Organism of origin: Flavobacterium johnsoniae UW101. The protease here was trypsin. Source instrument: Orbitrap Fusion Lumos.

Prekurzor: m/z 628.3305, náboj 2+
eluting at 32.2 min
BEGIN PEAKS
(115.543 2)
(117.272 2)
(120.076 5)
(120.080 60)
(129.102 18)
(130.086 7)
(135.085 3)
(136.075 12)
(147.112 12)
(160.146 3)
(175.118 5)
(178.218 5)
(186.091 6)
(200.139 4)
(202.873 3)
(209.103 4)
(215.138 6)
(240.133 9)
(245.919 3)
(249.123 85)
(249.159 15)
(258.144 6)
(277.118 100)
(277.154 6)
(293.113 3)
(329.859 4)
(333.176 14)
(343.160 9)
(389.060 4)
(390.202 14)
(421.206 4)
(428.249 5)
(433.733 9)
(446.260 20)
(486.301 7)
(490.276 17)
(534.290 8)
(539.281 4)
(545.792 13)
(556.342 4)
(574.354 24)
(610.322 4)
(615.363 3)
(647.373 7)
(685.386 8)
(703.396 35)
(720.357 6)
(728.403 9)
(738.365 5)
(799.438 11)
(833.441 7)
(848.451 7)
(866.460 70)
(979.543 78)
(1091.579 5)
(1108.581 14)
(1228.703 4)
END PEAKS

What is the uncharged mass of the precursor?
The calculation (m/z − 1.00728) × 2 returns 1254.646 Da.

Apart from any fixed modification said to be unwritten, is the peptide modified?
No, there is none to report.

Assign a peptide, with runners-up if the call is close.
FELYEKLGEK
Probability: 99%
Also possible: none close

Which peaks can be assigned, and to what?
| m/z | ion |
|---|---|
| 277.118 | b(2) |
| 249.123 | a(2) |
| 979.543 | y(8) |
| 866.460 | y(7) |
| 120.080 | imm. F |
| 703.396 | y(6) |
| 574.354 | y(5) |
| 446.260 | y(4) |
| 129.102 | y(1)-18 |
| 490.276 | y(8)^2+ |
| 249.159 | int(LY-28) |
| 333.176 | y(3) |
| 1108.581 | y(9) |
| 390.202 | b(3) |
| 545.792 | y(9)-18^2+ |
| 147.112 | y(1) |
| 136.075 | imm. Y |
| 433.733 | y(7)^2+ |
| 685.386 | y(6)-18 |
| 534.290 | int(LYEK) |
| 130.086 | y(1)-17 |
| 848.451 | y(7)-18 |
| 277.154 | int(LY) |
| 258.144 | y(2)-18 |
| 428.249 | y(4)-18 |
| 421.206 | int(YEK) |
| 556.342 | y(5)-18 |
| 293.113 | int(YE) |

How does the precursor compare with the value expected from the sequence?
The error is -2.5 ppm, given a calculated m/z of 628.3321.

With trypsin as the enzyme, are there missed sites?
1, located after K6.

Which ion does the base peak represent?
Assignment for m/z 277.118: b(2), i.e. the first 2 residues (FE), charge 1+.